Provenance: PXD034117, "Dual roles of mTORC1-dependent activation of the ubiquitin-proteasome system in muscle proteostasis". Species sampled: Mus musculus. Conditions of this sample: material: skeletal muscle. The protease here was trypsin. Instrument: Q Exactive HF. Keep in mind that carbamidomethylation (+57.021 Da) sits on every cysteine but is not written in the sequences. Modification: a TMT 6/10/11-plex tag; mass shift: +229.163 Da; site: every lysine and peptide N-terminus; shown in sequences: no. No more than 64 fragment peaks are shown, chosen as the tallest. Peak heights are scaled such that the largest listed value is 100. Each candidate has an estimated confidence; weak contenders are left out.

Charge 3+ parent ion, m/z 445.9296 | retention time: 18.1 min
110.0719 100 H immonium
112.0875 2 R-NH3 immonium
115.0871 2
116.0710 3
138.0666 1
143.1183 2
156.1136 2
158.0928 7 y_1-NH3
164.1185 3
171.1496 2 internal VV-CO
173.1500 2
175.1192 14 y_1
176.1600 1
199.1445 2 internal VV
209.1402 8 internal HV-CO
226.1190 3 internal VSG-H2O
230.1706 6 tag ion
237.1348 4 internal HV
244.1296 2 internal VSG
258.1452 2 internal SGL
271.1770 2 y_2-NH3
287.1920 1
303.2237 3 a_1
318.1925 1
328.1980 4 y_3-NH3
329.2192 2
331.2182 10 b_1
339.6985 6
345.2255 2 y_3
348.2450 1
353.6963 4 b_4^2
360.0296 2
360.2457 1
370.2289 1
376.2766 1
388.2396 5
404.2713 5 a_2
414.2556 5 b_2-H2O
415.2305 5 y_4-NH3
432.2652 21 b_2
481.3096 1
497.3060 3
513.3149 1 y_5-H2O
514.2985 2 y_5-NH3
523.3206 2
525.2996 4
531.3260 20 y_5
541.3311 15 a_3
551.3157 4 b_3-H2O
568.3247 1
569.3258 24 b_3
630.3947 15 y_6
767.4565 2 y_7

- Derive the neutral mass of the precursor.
  It is 1334.767 Da, since (m/z − 1.00728) × 3 gives that value.

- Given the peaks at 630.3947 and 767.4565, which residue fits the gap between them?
  The gap comes to 137.0618. The residue that fits is histidine (H), residue mass 137.0589.

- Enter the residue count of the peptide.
  10 residues long.

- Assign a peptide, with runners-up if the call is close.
  * TTHHVVSGLR, secure

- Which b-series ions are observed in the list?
  b1, b2, b3 and b4.